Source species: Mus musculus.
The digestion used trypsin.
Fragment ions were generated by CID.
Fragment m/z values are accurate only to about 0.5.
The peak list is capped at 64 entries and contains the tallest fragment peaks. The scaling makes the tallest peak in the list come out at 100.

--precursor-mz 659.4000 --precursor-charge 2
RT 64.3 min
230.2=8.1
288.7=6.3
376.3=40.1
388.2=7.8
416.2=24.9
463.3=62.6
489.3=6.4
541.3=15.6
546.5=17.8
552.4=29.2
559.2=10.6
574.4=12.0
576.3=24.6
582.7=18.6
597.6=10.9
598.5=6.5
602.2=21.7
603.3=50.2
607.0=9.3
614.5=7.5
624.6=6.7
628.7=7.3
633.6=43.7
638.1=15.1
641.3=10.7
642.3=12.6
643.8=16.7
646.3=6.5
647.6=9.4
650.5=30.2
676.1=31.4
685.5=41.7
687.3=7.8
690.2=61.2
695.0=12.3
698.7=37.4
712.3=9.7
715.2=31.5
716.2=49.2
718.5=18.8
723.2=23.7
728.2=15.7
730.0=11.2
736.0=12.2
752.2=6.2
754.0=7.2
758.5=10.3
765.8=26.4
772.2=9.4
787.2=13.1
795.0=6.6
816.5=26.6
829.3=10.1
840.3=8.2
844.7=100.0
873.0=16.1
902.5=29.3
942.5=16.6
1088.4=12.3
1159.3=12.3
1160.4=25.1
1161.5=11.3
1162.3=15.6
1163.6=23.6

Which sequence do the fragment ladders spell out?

The precursor ion at m/z 659.4000 carries charge 2+, so its neutral mass is 1316.785 Da.

y series from the C-terminal end, starting value H2O + H+ (19.018):
y1 376.3: +357.3 = K(+229.16)
y2 489.3: +113.0 = L/I
y3 546.5: +57.2 = G
y4 603.3: +56.8 = G
y5 716.2: +112.9 = L/I
y6 902.5: +186.3 = W
Whole peptide (MH+) minus the last y ion: 415.3 = a gap that could be W, or A + D, or E + G, or S + V, after taking off the terminal +229.16

b ions in order from the N-terminus, measured from a proton (1.007):
b? 416.2: +415.2 = a gap that could be W, or A + D, or E + G, or S + V, after taking off the terminal +229.16
b? 602.2: +186.0 = W
b? 715.2: +113.0 = L/I
b? 772.2: +57.0 = G
b? 829.3: +57.1 = G
b? 942.5: +113.2 = L/I
MH+ minus water minus the last b ion: 357.3 = K(+229.16)

The steps fix <gap 415.2>WLGGLK(+229.16), where a mass stands for residues that they leave open. L is written for L/I.

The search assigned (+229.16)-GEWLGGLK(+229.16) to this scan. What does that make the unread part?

The gap of 415.2 is (+229.16)-GE, calculated 415.227.
Whole peptide: calculated 1316.786 Da, measured 1316.785.

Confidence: 0.99
Explained peaks: y1 = 376.3, a2 = 388.2, b2 = 416.2, y2 = 489.3, y3 = 546.5, a3 = 574.4, b3 = 602.2, y4 = 603.3, precursor-H2O^2 = 650.5, a4 = 687.3, b4 = 715.2, y5 = 716.2, b5 = 772.2, b6 = 829.3, y6 = 902.5, b7 = 942.5